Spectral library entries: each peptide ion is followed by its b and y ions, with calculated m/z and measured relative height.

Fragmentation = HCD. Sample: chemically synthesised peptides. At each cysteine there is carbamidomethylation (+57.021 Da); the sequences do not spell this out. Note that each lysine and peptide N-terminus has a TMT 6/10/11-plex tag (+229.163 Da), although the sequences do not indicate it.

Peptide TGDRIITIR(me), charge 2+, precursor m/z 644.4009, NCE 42
189.1346; 1000 [y1]
302.2187; 110 [y2]
330.1873; 70 [b4^2]
331.2179; 80 [b1]
386.7294; 20 [b5^2]
388.2393; 30 [b2]
393.2714; 200 [y6^2]
403.2664; 40 [y3]
443.2714; 30 [b6^2]
479.2956; 30 [y8^2]
493.7953; 70 [b7^2]
503.2663; 330 [b3]
516.3504; 60 [y4]
550.3373; 40 [b8^2]
629.4344; 80 [y5]
659.3674; 60 [b4]
772.4515; 20 [b5]
785.5356; 60 [y6]
885.5355; 10 [b6]
986.5832; 50 [b7]
1099.6672; 50 [b8]

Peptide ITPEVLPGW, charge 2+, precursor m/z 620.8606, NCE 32
205.0972; 130 [y1]
262.1186; 210 [y2]
343.2543; 80 [b1]
359.1714; 840 [y3]
444.3019; 200 [b2]
472.2554; 40 [y4]
670.3973; 340 [b4]
769.4657; 880 [b5]
882.5498; 1000 [b6]
1036.6240; 40 [b8]

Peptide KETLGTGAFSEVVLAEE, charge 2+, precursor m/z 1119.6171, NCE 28
277.1030; 20 [y2]
348.1401; 20 [y3]
461.2242; 30 [y4]
560.2926; 20 [y5]
587.4281; 10 [b1]
608.8687; 40 [b8^2]
682.4030; 60 [b9^2]
716.4707; 10 [b2]
725.9189; 50 [b10^2]
790.4402; 420 [b11^2]
817.5184; 10 [b3]
839.9744; 810 [b12^2]
889.5087; 1000 [b13^2]
930.6024; 20 [b4]
946.0507; 500 [b14^2]
981.5692; 240 [b15^2]
1046.0906; 180 [b16^2]
1088.6716; 10 [b6]
1216.7301; 30 [b8]
1363.7986; 20 [b9]
1579.8732; 10 [b11]
1678.9417; 20 [b12]